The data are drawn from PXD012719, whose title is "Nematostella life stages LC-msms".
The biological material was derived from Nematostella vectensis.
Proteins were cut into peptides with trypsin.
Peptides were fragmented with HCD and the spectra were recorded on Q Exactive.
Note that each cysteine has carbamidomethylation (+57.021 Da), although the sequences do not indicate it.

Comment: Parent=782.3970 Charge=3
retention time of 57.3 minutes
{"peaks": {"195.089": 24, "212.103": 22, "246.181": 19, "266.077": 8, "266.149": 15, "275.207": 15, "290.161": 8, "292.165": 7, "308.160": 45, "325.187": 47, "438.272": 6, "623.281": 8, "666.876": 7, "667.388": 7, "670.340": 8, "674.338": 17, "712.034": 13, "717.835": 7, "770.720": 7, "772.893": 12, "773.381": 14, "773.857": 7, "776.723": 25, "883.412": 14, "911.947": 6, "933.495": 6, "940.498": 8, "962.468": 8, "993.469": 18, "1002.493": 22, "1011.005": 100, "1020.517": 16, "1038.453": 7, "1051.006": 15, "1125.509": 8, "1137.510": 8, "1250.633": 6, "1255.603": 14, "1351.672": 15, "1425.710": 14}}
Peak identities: {"y2": 246.181, "y8": 933.495, "y9": 1020.517, "y11": 1250.633, "y12": 1351.672, "y16²⁺": 911.947, "y17²⁺": 962.468, "y18²⁺": 1011.005, "y18³⁺": 674.338, "y19³⁺": 712.034, "b2": 212.103, "b3": 325.187, "y18-NH3²⁺": 1002.493, "b3-NH3": 308.160, "precursor-NH3³⁺": 776.723, "internal PTKDDI": 670.340}
Top candidate: NPLPTKDDITTESTETRAEVK
Certainty: 90%
Calculated mass: 2344.1758 Da
Matched intensity: 59%
Backbone bonds with an ion: 9 of 20
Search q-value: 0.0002
Protein match: Thypedin (NEMVEDRAFT_v1g238389, A7RHW3)
Location: 298-318
Species: Nematostella vectensis
Observed mass: 2344.169 Da